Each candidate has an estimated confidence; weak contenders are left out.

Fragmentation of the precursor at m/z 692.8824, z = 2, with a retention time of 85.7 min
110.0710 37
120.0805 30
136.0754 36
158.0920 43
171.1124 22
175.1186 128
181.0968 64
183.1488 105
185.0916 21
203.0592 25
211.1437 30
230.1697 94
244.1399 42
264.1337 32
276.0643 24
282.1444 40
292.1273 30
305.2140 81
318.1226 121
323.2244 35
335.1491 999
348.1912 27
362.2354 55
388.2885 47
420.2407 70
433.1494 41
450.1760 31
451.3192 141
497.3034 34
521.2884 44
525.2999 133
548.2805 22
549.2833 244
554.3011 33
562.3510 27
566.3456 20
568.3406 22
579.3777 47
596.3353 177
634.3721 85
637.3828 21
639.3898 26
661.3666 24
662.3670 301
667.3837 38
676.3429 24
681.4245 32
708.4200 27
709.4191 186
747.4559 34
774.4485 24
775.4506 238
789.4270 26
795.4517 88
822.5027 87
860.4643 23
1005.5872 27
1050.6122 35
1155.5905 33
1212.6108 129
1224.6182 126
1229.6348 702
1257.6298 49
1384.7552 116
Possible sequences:
1) (+304.21)-GYALLIDC(+57.02)R, probability 99%
Error: -0.2 ppm | Explained intensity: 43% | Cleavages seen: 8 of 8 | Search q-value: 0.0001 | Organism: Mus musculus
Explained peaks:
110.0710 37 n/a
120.0805 30 n/a
136.0754 36 imm Y
158.0920 43 y1-NH3
171.1124 22 n/a
175.1186 128 y1
181.0968 64 n/a
183.1488 105 n/a
185.0916 21 n/a
203.0592 25 n/a
211.1437 30 n/a
230.1697 94 n/a
244.1399 42 n/a
264.1337 32 n/a
276.0643 24 n/a
282.1444 40 n/a
292.1273 30 n/a
305.2140 81 whole tag
318.1226 121 y2-NH3
323.2244 35 n/a
335.1491 999 y2
348.1912 27 internal YAL
362.2354 55 b1
388.2885 47 n/a
420.2407 70 n/a
433.1494 41 y3-NH3
450.1760 31 y3
451.3192 141 n/a
497.3034 34 a2
521.2884 44 n/a
525.2999 133 b2
548.2805 22 n/a
549.2833 244 n/a
554.3011 33 n/a
562.3510 27 n/a
566.3456 20 n/a
568.3406 22 a3
579.3777 47 n/a
596.3353 177 b3
634.3721 85 n/a
637.3828 21 n/a
639.3898 26 n/a
661.3666 24 n/a
662.3670 301 n/a
667.3837 38 n/a
676.3429 24 y5
681.4245 32 a4
708.4200 27 n/a
709.4191 186 b4
747.4559 34 n/a
774.4485 24 n/a
775.4506 238 n/a
789.4270 26 y6
795.4517 88 n/a
822.5027 87 b5
860.4643 23 y7
1005.5872 27 n/a
1050.6122 35 b7
1155.5905 33 n/a
1212.6108 129 n/a
1224.6182 126 n/a
1229.6348 702 n/a
1257.6298 49 n/a
1384.7552 116 p
Likely also present: (+304.21)-DEILPTTPISEQK(+304.21), 3+, precursor 693.73. Ions: y1 451.3192, b2 549.2833, y2 579.3777, b3 662.3670, y3 708.4200, b4 775.4506, y4 795.4517, y6 1005.5872

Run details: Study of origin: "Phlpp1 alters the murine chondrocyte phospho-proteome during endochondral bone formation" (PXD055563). Sample origin: Mus musculus. Protease: trypsin. What were the spectra measured on? Orbitrap Fusion Lumos.